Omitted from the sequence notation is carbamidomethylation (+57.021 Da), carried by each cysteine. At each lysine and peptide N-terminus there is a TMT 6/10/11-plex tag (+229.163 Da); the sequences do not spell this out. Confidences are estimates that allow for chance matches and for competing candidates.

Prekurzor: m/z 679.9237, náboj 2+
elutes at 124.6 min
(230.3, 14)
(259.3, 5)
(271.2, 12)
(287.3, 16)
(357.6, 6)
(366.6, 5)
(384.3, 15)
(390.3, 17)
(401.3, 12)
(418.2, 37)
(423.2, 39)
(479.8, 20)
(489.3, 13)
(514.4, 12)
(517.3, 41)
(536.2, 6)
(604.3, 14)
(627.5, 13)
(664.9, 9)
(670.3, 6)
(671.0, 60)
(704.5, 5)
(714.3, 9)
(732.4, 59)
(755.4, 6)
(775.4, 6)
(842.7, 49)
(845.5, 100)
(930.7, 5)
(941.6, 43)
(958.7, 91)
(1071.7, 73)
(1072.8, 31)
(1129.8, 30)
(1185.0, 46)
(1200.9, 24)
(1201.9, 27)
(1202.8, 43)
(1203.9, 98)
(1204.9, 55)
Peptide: GMVSQLILLR - 0.99
Theoretical neutral mass: 1357.8318 Da
Precursor error: +0.7 ppm
Share of listed intensity explained: 64%
Cleavages seen: 9 of 9
Source protein: Polypyrimidine tract-binding protein 3 (PAPYR_406, A0ABQ8UZY9)
Location: 40-49
Species: Paratrimastix pyriformis
Cleavage: one end was not made by the enzyme
Order not fixed by the main ion series: none
Annotated peaks: [(259.3, "a1"), (271.2, "y2-NH3"), (287.3, "b1"), (384.3, "y3-NH3"), (390.3, "a2"), (401.3, "y3"), (418.2, "b2"), (489.3, "a3"), (514.4, "y4"), (517.3, "b3"), (604.3, "b4"), (627.5, "y5"), (671.0, "prec-H2O++"), (704.5, "a5"), (714.3, "b5-H2O"), (732.4, "b5"), (755.4, "y6"), (842.7, "y7"), (845.5, "b6"), (930.7, "a7"), (941.6, "y8"), (958.7, "b7"), (1071.7, "b8"), (1185.0, "b9")]

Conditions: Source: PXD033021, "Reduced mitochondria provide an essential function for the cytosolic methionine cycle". In terms of species, the sample is from Paratrimastix pyriformis. The sample: material: cells; tmt channels: differential centrifugation subcellular fractions (LOPIT). Proteolytic enzyme: trypsin. Instrument: Orbitrap Fusion (fragmentation by CID). The fragment scans are low resolution (about ±0.5 m/z).